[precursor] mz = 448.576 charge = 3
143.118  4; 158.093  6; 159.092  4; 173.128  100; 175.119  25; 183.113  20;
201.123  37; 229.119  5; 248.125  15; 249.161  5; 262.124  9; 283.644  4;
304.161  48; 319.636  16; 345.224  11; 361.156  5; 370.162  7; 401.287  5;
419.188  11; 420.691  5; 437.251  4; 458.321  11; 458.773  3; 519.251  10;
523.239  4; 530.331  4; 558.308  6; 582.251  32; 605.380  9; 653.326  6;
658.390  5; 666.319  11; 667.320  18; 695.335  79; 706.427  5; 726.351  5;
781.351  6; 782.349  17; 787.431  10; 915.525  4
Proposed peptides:
  EVAEKEQELLR	near certain, 99%
Modifications: none
Chemical formula: C57H98N16O21
Monoisotopic mass: 1342.7092 Da
Share of listed intensity explained: 18%
Protein: Guanylate-binding protein 9 (Gbp9, Q8BTS3)
Residues: 492-502
Protein's organism: Mus musculus
Observed mass: 1342.706 Da
Peak identities:
y1	175.119
y3	401.287
y4	530.331
y5	658.390
y6	787.431
y7	915.525
y9++	558.308
b2	229.119
y1-NH3	158.093
a2	201.123
Likely also present: NRDHDTFLAVR, 3+, precursor 448.57. Ions: y3 345.224, b4 523.239, y5 605.380, y6 706.427

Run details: This one is from Mus musculus. Digestion enzyme: trypsin. These are HCD spectra acquired on Orbitrap Exploris 480.